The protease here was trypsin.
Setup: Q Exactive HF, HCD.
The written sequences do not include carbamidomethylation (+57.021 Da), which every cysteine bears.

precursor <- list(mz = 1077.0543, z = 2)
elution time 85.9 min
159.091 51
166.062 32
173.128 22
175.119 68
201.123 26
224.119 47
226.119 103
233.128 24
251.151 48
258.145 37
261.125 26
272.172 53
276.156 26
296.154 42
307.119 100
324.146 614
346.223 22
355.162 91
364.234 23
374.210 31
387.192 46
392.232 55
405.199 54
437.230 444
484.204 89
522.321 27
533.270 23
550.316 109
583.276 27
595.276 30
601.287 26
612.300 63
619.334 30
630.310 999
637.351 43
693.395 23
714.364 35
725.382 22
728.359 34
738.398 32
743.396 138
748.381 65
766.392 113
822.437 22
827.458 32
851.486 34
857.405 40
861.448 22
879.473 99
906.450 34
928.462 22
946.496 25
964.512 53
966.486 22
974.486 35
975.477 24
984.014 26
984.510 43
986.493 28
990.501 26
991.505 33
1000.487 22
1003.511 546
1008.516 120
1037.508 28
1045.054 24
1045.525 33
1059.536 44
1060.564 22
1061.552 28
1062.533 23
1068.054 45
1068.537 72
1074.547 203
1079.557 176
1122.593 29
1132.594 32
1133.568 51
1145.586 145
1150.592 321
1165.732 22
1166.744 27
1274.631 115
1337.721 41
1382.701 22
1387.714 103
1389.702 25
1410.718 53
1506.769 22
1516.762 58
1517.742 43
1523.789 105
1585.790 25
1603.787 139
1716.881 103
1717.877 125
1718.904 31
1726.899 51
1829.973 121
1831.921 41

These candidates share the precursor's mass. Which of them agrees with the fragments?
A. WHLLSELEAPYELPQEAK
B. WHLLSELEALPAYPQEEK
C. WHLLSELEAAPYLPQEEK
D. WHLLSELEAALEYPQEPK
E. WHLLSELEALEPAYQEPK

Choose C, WHLLSELEAAPYLPQEEK.

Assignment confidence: 99%
Assignments: {"immonium W": 159.091, "int LS-CO": 173.128, "int LS": 201.123, "int PQ": 226.119, "int PY-CO": 233.128, "int HL": 251.151, "y_2-H2O+": 258.145, "int PY": 261.125, "y_2+": 276.156, "a_2+": 296.154, "b_2+": 324.146, "int PQE": 355.162, "int HLL": 364.234, "int PYL": 374.210, "y_3-H2O+": 387.192, "y_3+": 405.199, "b_3+": 437.230, "int PQEE": 484.204, "a_4+": 522.321, "b_4+": 550.316, "y_5-H2O+": 612.300, "b_5-H2O+": 619.334, "y_5+": 630.310, "b_5+": 637.351, "y_6-H2O+": 725.382, "int PYLPQE": 728.359, "a_6+": 738.398, "y_6+": 743.396, "b_6-H2O+": 748.381, "b_6+": 766.392, "b_7+": 879.473, "y_7+": 906.450, "y_17++": 984.014, "y_17++ 13C": 984.510, "y_8-NH3+": 986.493, "b_8-H2O+": 990.501, "y_8+": 1003.511, "b_8+": 1008.516, "b_9-H2O+": 1061.552, "parent-H2O++": 1068.054, "parent-NH3++": 1068.537, "y_9+": 1074.547, "b_9+": 1079.557, "a_10+": 1122.593, "y_10+": 1145.586, "b_10+": 1150.592, "y_11+": 1274.631, "y_12+": 1387.714, "b_12+": 1410.718, "y_13+": 1516.762, "b_13+": 1523.789, "y_14-H2O+": 1585.790, "y_14+": 1603.787, "y_15+": 1716.881, "y_15+ 13C": 1717.877, "y_16+": 1829.973}